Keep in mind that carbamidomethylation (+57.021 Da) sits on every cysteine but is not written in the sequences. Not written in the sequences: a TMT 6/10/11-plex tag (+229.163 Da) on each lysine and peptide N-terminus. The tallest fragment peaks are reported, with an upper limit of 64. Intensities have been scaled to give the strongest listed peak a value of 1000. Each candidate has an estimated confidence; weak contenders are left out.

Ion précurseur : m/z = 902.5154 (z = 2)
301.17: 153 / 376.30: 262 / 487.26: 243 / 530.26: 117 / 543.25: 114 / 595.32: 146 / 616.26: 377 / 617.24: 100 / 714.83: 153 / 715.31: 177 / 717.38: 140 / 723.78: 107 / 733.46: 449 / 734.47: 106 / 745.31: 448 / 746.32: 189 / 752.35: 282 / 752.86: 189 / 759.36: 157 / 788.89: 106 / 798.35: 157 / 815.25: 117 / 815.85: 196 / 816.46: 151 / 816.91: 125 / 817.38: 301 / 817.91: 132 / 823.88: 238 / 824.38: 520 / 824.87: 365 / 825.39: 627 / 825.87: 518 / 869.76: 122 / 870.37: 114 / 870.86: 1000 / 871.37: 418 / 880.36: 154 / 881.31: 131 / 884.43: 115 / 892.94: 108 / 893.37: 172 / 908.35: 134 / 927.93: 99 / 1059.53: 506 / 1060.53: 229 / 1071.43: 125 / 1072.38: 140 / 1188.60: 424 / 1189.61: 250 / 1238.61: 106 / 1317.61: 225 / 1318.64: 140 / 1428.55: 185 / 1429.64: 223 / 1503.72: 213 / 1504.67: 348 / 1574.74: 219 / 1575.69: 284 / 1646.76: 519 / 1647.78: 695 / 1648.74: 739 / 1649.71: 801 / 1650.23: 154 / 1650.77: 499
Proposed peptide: AWEEYYKK
Posterior probability: 99%
Not ruled out: none close
Elemental formula: C78[13C]12H133N14[15N]3O21
Observed mass: 1803.016 Da
Order taken from the database: none
Assigned peaks:
301.17	b1
376.30	y1
487.26	b2
530.26	y4^2
595.32	y5^2
616.26	b3
617.24	b3+i
714.83	b7^2
733.46	y2
734.47	y2+i
745.31	b4
746.32	b4+i
752.35	y7^2
880.36	a5
893.37	precursor-H2O^2
908.35	b5
1059.53	y4
1060.53	y4+i
1071.43	b6
1188.60	y5
1189.61	y5+i
1317.61	y6
1318.64	y6+i
1428.55	b7
1503.72	y7

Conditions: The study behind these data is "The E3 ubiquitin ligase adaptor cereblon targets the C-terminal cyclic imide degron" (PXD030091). Species listed for the study: Homo sapiens and Bos taurus. Sample details: strain: HEK293T; material: cells. The protein sample was treated with trypsin for digestion. Mass spectrometer Orbitrap Fusion Lumos, fragmentation CID. Expect fragment mass errors of up to 0.5 m/z.